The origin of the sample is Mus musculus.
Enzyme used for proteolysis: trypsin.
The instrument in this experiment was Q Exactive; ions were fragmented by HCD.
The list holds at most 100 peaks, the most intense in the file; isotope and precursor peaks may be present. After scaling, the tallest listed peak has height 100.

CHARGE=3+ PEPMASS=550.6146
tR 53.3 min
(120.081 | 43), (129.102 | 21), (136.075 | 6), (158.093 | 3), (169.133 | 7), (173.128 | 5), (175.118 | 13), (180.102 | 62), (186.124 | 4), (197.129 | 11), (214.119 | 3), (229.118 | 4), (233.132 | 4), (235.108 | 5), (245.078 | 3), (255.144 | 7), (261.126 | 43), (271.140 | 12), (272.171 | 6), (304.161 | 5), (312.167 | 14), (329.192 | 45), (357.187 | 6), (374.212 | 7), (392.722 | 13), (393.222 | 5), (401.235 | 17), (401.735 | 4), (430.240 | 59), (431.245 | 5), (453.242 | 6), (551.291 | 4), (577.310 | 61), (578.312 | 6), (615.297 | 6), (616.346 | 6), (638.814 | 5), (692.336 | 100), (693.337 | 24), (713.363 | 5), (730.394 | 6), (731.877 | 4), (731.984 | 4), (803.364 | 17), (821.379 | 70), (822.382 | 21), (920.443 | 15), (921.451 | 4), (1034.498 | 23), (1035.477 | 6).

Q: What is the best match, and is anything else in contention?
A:
1. IM[+15.9949]LK[+114.0429]NVEDFTGPR	0.99

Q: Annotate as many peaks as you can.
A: imm(F) 120.081; y1-NH3 158.093; y1 175.118; NV-CO internal 186.124; b2-CH4SO 197.129; NV internal 214.119; VE internal 229.118; a2 233.132; ED internal 245.078; y2-NH3 255.144; b2 261.126; y2 272.171; y3-NH3 312.167; y3 329.192; b5-NH3(2+) 357.187; b3 374.212; y4 430.240; y4 iso1 431.245; y5 577.310; y5 iso1 578.312; b4 616.346; y10(2+) 638.814; y6 692.336; y6 iso1 693.337; b5-NH3 713.363; b5 730.394; y7-H2O 803.364; y7 821.379; y7 iso1 822.382; y8 920.443; y8 iso1 921.451; y9 1034.498

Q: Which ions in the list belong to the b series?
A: b2, b3, b4 and b5.

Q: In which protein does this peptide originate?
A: Signal peptidase complex subunit 3 (Spcs3, Q6ZWQ7), residues 46 to 58.